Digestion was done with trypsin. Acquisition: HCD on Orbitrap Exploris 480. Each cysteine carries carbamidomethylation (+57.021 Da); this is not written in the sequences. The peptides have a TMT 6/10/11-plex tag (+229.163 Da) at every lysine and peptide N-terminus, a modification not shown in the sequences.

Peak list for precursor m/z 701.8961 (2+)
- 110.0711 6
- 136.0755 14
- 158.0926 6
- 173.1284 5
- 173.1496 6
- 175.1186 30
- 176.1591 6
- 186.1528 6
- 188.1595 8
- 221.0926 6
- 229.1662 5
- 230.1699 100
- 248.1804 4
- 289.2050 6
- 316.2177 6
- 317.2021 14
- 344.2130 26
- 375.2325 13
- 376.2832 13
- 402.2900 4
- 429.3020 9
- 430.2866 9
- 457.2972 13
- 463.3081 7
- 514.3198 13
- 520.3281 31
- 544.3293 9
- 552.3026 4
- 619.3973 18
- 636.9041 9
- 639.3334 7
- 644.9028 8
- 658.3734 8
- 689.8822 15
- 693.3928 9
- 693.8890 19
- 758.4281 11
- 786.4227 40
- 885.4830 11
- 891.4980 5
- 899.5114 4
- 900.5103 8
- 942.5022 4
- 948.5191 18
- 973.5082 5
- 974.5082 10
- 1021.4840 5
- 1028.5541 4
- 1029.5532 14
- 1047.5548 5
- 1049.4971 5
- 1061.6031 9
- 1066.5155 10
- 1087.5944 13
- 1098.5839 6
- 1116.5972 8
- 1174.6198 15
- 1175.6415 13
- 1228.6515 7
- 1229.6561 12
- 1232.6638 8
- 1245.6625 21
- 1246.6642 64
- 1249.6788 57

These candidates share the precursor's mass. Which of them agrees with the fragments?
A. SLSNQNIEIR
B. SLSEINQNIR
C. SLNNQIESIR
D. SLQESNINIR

Best fit: C
Matched b and y ions: 5 for A, 5 for B, 10 for C and 5 for D.

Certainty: 0.99
Peaks accounted for:
y_1-NH3	158.0926
y_1	175.1186
cleaved tag	230.1699
a_1	289.2050
b_1	317.2021
y_3	375.2325
a_2	402.2900
b_2	430.2866
b_3	544.3293
b_4	658.3734
precursor-NH3++	693.3928
b_5	786.4227
b_6	899.5114
y_8	973.5082
b_7	1028.5541